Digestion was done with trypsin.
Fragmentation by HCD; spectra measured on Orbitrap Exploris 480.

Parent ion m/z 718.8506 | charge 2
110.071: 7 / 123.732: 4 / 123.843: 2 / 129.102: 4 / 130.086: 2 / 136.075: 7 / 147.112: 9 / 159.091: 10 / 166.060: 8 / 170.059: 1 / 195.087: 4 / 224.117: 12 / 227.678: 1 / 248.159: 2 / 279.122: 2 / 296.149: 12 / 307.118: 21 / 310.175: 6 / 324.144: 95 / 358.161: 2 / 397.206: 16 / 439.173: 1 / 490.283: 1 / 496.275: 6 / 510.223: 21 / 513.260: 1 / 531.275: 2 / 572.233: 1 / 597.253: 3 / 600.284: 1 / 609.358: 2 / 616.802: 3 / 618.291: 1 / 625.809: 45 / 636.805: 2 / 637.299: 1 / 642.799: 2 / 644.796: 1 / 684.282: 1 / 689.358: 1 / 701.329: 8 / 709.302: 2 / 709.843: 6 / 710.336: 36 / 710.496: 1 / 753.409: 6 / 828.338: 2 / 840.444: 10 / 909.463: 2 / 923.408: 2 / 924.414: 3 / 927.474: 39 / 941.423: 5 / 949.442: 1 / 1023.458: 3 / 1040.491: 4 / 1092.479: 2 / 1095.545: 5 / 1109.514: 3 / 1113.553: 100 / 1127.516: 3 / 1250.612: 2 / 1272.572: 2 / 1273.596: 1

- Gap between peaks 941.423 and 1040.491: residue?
  The spacing comes out at 99.068. That corresponds to valine (V), residue mass 99.068.

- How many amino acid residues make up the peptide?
  Residues: 12.

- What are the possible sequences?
  WHWSSGSLVSYK
Estimated probability: 0.99

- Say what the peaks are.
  147.11  y1
310.18  y2
397.21  y3
496.28  y4
609.36  y5
753.41  y7
840.44  y8
927.47  y9
1113.55  y10
1250.61  y11
625.81  y11++
324.14  b2
510.22  b3
597.25  b4
684.28  b5
828.34  b7
941.42  b8
1040.49  b9
1127.52  b10
129.10  y1-H2O
130.09  y1-NH3
909.46  y9-H2O
1095.55  y10-H2O
616.80  y11-H2O++
923.41  b8-H2O
1109.51  b10-H2O
1272.57  b11-H2O
296.15  a2
709.84  precursor-H2O++
710.34  precursor-NH3++
110.07  Imm-H
136.08  Imm-Y
159.09  Imm-W
924.41  b8-H2O iso1

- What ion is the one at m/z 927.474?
  The signal at m/z 927.474 is annotated y9: the last 9 residues (SSGSLVSYK), charge 1+.

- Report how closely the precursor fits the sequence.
  m/z calculated: 718.8515. Resulting error: -1.3 ppm.